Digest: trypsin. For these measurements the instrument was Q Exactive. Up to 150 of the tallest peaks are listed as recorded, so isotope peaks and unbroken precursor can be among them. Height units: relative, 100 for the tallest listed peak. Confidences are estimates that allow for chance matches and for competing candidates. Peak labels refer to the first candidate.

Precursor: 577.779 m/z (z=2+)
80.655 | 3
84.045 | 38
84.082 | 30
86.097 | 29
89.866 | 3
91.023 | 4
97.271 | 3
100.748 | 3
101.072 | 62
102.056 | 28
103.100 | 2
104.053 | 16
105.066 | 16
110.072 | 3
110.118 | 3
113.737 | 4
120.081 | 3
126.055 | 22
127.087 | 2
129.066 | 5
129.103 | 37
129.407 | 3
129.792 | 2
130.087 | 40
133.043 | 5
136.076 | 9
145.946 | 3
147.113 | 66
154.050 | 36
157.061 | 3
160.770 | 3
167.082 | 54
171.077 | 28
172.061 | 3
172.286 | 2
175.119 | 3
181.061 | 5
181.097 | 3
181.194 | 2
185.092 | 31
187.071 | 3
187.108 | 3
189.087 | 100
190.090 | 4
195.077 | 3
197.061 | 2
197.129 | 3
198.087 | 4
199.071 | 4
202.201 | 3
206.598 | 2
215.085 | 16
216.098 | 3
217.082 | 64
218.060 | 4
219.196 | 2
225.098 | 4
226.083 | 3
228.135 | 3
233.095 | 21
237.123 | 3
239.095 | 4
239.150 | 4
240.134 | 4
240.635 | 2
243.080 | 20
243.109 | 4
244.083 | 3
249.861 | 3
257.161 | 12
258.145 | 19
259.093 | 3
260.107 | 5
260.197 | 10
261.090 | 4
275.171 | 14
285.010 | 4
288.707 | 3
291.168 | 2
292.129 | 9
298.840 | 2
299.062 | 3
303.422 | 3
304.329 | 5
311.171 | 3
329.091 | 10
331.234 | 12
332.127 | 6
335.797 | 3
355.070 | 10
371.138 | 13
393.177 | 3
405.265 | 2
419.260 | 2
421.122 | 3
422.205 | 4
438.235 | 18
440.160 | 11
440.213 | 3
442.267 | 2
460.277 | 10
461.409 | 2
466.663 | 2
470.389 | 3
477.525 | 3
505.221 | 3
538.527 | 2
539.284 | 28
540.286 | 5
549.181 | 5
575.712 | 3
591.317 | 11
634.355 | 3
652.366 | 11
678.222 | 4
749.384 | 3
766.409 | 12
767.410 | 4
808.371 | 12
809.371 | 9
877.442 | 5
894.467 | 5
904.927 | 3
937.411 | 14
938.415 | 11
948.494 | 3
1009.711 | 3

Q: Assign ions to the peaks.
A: 147.11 (y1 +K); 275.17 (y2 +Q); 438.24 (y3 +Y); 539.28 (y4 +T); 652.37 (y5 +L); 766.41 (y6 +N); 894.47 (y7 +Q); 261.09 (b2 +EM); 129.10 (y1-H2O); 130.09 (y1-NH3); 257.16 (y2-H2O); 258.15 (y2-NH3); 634.36 (y5-H2O); 749.38 (y6-NH3); 877.44 (y7-NH3); 243.08 (b2-H2O); 371.14 (b3-H2O); 102.06 (a1); 233.10 (a2); 393.18 (TYQ internal); 84.05 (Imm-E-H2O); 84.08 (Imm-K-NH3); 86.10 (Imm-L/I); 101.07 (Imm-Q); 104.05 (Imm-M); 136.08 (Imm-Y); 244.08 (b2-H2O 13C); 540.29 (y4 13C); 767.41 (y6 13C)

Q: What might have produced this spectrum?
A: EMQNLTYQK
Match probability: 99%
Probable co-eluting peptide: SEEGC[Carbamidomethyl]MEAIK, charge 2, m/z 577.25; its peaks: 217.08 (b2); 260.20 (y2); 331.23 (y3); 460.28 (y4); 591.32 (y5); 808.37 (y7); 937.41 (y8)